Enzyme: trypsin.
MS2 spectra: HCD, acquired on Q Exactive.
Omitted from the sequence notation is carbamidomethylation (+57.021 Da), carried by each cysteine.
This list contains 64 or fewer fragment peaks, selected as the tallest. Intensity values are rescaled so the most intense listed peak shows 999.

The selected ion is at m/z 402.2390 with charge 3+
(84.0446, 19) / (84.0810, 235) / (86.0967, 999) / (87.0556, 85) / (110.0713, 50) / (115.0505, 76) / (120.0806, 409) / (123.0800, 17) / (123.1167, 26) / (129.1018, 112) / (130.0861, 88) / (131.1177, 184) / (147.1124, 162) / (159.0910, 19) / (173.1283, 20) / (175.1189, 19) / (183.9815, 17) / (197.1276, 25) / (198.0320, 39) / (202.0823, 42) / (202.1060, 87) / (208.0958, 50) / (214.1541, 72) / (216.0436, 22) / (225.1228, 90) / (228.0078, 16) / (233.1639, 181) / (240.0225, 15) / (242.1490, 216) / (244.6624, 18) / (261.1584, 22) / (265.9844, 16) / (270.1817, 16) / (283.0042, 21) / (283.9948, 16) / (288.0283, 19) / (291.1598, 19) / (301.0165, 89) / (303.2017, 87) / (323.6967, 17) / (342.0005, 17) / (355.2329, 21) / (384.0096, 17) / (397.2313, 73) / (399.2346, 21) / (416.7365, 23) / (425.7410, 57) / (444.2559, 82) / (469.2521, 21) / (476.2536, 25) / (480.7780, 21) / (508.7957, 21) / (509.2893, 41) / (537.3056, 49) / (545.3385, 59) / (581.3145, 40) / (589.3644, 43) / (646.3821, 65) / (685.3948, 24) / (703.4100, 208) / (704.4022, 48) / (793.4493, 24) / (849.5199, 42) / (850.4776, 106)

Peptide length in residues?
Residues: 10.

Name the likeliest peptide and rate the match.
LQLFGTK[GG]GVK
P(correct): 0.99

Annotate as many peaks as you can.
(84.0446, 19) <immonium Q-17> / (84.0810, 235) <immonium K-17> / (86.0967, 999) <immonium L/I> / (87.0556, 85) <unassigned> / (110.0713, 50) <unassigned> / (115.0505, 76) <unassigned> / (120.0806, 409) <immonium F> / (123.0800, 17) <unassigned> / (123.1167, 26) <unassigned> / (129.1018, 112) <y1-18> / (130.0861, 88) <y1-17> / (131.1177, 184) <unassigned> / (147.1124, 162) <y1> / (159.0910, 19) <unassigned> / (173.1283, 20) <unassigned> / (175.1189, 19) <unassigned> / (183.9815, 17) <unassigned> / (197.1276, 25) <unassigned> / (198.0320, 39) <unassigned> / (202.0823, 42) <unassigned> / (202.1060, 87) <unassigned> / (208.0958, 50) <unassigned> / (214.1541, 72) <a2> / (216.0436, 22) <unassigned> / (225.1228, 90) <b2-17> / (228.0078, 16) <unassigned> / (233.1639, 181) <internal LF-28> / (240.0225, 15) <unassigned> / (242.1490, 216) <b2> / (244.6624, 18) <unassigned> / (261.1584, 22) <internal LF> / (265.9844, 16) <unassigned> / (270.1817, 16) <unassigned> / (283.0042, 21) <unassigned> / (283.9948, 16) <unassigned> / (288.0283, 19) <unassigned> / (291.1598, 19) <unassigned> / (301.0165, 89) <unassigned> / (303.2017, 87) <y3> / (323.6967, 17) <y5(2+)> / (342.0005, 17) <unassigned> / (355.2329, 21) <b3> / (384.0096, 17) <unassigned> / (397.2313, 73) <unassigned> / (399.2346, 21) <internal K[GG]GV> / (416.7365, 23) <y7-18(2+)> / (425.7410, 57) <y7(2+)> / (444.2559, 82) <unassigned> / (469.2521, 21) <unassigned> / (476.2536, 25) <unassigned> / (480.7780, 21) <unassigned> / (508.7957, 21) <unassigned> / (509.2893, 41) <unassigned> / (537.3056, 49) <y9-18(2+)> / (545.3385, 59) <y4> / (581.3145, 40) <unassigned> / (589.3644, 43) <unassigned> / (646.3821, 65) <y5> / (685.3948, 24) <y6-18> / (703.4100, 208) <y6> / (704.4022, 48) <unassigned> / (793.4493, 24) <unassigned> / (849.5199, 42) <unassigned> / (850.4776, 106) <y7>